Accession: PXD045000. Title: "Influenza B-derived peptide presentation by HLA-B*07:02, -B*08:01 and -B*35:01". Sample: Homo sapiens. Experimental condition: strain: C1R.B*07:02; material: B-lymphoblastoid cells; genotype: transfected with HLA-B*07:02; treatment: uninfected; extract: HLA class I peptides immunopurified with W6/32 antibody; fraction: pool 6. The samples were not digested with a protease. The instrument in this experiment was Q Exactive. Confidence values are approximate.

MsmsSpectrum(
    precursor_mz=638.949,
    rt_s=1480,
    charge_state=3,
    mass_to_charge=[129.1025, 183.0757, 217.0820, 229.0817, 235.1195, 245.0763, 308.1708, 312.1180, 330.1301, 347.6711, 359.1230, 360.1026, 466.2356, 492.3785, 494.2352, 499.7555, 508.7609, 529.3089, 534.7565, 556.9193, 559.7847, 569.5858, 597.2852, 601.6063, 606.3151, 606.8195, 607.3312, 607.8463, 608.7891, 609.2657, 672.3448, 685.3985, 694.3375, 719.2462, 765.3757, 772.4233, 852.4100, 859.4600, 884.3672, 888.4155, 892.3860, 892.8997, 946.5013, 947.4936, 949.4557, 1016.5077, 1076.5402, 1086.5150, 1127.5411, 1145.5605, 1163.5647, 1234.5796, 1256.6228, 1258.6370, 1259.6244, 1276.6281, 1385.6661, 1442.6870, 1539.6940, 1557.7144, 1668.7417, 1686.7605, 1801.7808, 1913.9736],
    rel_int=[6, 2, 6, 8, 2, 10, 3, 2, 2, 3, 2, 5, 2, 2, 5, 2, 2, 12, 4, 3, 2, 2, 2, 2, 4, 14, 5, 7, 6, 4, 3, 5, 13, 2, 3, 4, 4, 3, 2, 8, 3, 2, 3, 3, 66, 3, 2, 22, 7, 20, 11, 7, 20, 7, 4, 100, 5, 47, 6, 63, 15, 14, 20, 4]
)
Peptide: (+42.01)-ADEDGEGIHPSAPHRNGGG
Probability correct: 99%
Modifications: acetylation on the N-terminus
Elemental formula: C77H115N27O31
Intensity explained: 54%
Bond coverage: 12 of 18
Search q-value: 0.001
Measured neutral mass: 1913.825 Da
Residues the ladder does not order: G7-I8, H14-G19
Fragment ions: int(DE-28) at 217.0820 | b2 at 229.0817 | int(HP) at 235.1195 | int(DE) at 245.0763 | int(GIH) at 308.1708 | a3 at 330.1301 | y7^2 at 347.6711 | int(DED) at 360.1026 | y11-18^2 at 534.7565 | y6 at 597.2852 | y7 at 694.3375 | y8 at 765.3757 | y9 at 852.4100 | y18-18^2 at 892.3860 | y10 at 949.4557 | y11 at 1086.5150 | y13 at 1256.6228 | y14 at 1385.6661 | y15 at 1442.6870 | y16-18 at 1539.6940 | y16 at 1557.7144 | y17-18 at 1668.7417 | y17 at 1686.7605 | y18 at 1801.7808